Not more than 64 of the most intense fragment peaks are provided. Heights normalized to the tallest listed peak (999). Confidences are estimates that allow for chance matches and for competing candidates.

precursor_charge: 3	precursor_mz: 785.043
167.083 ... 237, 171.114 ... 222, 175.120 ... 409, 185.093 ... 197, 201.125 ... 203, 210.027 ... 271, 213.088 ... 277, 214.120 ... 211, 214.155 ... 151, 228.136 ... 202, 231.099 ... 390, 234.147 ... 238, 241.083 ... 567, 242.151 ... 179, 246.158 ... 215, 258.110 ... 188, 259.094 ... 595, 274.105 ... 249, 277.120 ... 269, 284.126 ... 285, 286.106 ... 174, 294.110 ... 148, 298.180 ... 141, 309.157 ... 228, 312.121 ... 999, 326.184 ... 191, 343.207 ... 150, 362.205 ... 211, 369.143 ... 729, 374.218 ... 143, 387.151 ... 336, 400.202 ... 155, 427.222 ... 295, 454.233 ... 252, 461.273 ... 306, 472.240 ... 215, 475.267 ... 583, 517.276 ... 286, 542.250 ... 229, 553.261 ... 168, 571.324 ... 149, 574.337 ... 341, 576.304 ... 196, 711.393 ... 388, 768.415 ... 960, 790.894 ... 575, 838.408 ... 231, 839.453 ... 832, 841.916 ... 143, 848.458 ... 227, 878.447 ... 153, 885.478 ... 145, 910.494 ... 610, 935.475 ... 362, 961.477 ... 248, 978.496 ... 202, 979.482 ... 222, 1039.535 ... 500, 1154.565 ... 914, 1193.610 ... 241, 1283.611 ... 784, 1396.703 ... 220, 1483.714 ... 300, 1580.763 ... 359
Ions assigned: 175.12 (y1+), 246.16 (y2+), 374.22 (y3+), 475.27 (y4+), 574.34 (y5+), 711.39 (y6+), 768.42 (y7+), 839.45 (y8+), 910.49 (y9+), 1039.54 (y10+), 1154.57 (y11+), 1283.61 (y12+), 1396.70 (y13+), 1483.71 (y14+), 1580.76 (y15+), 790.89 (y15++), 259.09 (b2+), 387.15 (b4+), 241.08 (b2-H2O+), 312.12 (b3-H2O+), 369.14 (b4-H2O+), 231.10 (a2+), 167.08 (internal PS-H2O), 171.11 (internal GI), 185.09 (internal PS), 201.13 (internal SL), 228.14 (internal GIG), 242.15 (internal AGI), 258.11 (internal EAG), 274.11 (internal GDT), 298.18 (internal PSL), 427.22 (internal PSLE), 542.25 (internal PSLED)
Candidate peptides: {"EEAGIGDTPSLEDEAAGHVTQAR": "99%"}
Molecular formula: C96H153N29O40; Monoisotopic mass: 2352.0830 Da; Bond coverage: 17 of 22; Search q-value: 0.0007; Observed mass: 2352.107 Da; Order not fixed by the main ion series: A3-G4, I5-T8

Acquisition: Organism(s): Homo sapiens. The sample: material: postmortem brain; clinical group: progressive supranuclear palsy; treatment: pull-down with T18 anti-misfolded tau antibody. The digest was prepared with trypsin. Fragmentation by HCD; spectra measured on Q Exactive.